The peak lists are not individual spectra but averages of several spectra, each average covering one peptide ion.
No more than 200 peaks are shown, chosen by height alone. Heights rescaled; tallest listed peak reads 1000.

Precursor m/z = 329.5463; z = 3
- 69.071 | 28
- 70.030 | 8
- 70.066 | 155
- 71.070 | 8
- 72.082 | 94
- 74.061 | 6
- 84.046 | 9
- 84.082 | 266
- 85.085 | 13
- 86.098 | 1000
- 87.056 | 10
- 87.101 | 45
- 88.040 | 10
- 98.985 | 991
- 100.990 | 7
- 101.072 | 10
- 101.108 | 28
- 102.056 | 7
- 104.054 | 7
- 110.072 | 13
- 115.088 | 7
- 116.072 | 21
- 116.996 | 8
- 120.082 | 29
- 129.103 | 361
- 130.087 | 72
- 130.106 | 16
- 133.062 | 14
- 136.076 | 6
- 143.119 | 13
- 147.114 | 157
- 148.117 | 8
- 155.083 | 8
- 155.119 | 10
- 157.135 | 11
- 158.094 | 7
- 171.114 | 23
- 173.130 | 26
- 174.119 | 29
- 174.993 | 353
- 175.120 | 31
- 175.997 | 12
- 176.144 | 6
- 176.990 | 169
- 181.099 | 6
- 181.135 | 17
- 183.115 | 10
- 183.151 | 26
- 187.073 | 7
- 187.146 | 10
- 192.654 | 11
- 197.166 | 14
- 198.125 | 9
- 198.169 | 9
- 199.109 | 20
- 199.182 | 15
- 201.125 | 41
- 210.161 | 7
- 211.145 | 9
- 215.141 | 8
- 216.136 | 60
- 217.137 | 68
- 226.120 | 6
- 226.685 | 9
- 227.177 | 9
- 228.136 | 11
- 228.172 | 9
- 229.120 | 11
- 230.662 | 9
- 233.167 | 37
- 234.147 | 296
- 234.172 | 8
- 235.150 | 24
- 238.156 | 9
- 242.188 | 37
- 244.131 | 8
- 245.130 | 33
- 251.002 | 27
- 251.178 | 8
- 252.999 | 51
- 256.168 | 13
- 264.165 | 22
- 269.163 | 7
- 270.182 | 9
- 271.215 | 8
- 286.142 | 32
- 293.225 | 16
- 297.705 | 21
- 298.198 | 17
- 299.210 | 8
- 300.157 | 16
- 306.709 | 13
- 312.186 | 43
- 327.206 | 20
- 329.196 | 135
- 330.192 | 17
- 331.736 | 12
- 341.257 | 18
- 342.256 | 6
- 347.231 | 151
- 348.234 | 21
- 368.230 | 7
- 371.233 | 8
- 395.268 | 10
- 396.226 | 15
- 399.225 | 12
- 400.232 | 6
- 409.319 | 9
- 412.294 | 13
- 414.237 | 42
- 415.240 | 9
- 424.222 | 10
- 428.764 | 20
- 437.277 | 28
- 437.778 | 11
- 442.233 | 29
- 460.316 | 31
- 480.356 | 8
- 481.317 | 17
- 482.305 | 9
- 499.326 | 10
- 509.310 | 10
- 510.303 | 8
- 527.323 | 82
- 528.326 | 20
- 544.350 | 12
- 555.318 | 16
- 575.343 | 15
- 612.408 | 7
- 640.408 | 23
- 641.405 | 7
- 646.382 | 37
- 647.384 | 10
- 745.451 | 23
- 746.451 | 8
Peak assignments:
147.114: y1 +K
74.061: y1(2+)
234.147: y2 +S
347.231: y3 +L
174.119: y3(2+)
460.316: y4 +L
230.662: y4(2+)
575.343: y5 +D
646.382: y6 +A
745.451: y7 +V
437.277: y8(2+) +K
242.188: b2 +IK
341.257: b3 +V
412.294: b4 +A
527.323: b5 +D
264.165: b5(2+)
640.408: b6 +L
129.103: y1-H2O
130.087: y1-NH3
216.136: y2-H2O
428.764: y8-NH3(2+)
395.268: b4-NH3
509.310: b5-H2O
499.326: a5
612.408: a6
143.119: int. VA-CO
171.114: int. VA
173.130: int. LS-CO
183.115: int. LS-H2O
187.073: int. AD
199.182: int. LL-CO
201.125: int. LS
227.177: int. LL
228.172: int. KV
229.120: int. DL
286.142: int. VAD
299.210: int. KVA
300.157: int. ADL
399.225: int. VADL
414.237: int. KVAD
72.082: V immonium
84.082: K-NH3 immonium
86.098: L/I immonium
88.040: D immonium
101.108: K immonium
85.085: K-NH3 immonium isotope
87.101: L/I immonium isotope
130.106: y1-H2O isotope
148.117: y1 isotope
235.150: y2 isotope
342.256: b3 isotope
348.234: y3 isotope
400.232: int. VADL isotope
415.240: int. KVAD isotope
437.778: y8(2+) isotope
528.326: b5 isotope
641.405: b6 isotope
647.384: y6 isotope
746.451: y7 isotope
Candidate: IKVADLLSK (confident)
Elemental formula: C45H83N11O13 | Backbone bonds with an ion: 8 of 8 | Protein match: Chromosomal replication initiator protein DnaA (dnaA, P03004) | Residues: 389-397 | Residues the ladder does not order: none

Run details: The sample derives from Escherichia coli. These are HCD spectra.